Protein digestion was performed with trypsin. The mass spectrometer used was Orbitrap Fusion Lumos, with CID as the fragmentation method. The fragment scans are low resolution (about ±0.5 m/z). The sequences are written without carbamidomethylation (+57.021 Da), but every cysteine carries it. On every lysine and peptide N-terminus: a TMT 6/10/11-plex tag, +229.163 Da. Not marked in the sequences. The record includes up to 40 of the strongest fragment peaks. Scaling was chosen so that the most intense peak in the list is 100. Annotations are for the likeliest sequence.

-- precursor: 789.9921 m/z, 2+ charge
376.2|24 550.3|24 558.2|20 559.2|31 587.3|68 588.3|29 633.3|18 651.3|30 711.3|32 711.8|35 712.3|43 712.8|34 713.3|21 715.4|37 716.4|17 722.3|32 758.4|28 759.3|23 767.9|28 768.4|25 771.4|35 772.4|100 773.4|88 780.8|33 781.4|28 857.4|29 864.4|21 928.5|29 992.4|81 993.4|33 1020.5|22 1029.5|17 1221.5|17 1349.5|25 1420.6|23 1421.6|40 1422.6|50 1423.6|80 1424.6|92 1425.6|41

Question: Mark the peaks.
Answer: 376.2 [y(1)] | 550.3 [y(3)] | 559.2 [a(1)] | 587.3 [b(1)] | 588.3 [b(1)+i] | 633.3 [y(4)-H2O] | 651.3 [y(4)] | 715.4 [b(3)] | 716.4 [b(3)+i] | 722.3 [y(5)] | 758.4 [a(4)] | 768.4 [b(4)-H2O] | 780.8 [precursor-H2O(2+)] | 857.4 [b(5)] | 864.4 [y(7)] | 928.5 [b(6)] | 992.4 [y(9)] | 993.4 [y(9)+i] | 1029.5 [b(7)]

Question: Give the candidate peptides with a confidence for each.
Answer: KGAAAATSSK - 99%

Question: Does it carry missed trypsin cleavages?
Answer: 1 (after K1).

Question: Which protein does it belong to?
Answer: Leydig cell tumor 10 kDa protein homolog (C19orf53, Q9UNZ5, Homo sapiens), residues 87 to 96.

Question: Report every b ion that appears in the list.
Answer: b1, b3, b5, b6 and b7.

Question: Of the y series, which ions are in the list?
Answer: y1, y3, y4, y5, y7 and y9.